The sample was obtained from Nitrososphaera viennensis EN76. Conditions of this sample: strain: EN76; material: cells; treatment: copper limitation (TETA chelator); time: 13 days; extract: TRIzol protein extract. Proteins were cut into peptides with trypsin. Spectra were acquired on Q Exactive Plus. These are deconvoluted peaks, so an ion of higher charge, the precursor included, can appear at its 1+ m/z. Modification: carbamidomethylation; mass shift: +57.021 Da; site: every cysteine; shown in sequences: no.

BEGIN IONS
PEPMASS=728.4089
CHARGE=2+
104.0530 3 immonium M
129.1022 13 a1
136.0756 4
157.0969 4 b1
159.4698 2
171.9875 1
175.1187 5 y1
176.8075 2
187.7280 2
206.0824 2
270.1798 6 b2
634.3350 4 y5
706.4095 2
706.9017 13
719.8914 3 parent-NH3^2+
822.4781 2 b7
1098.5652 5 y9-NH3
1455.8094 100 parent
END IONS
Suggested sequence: [+43.0058]-IIAPIRDMNLTR - about even, 40%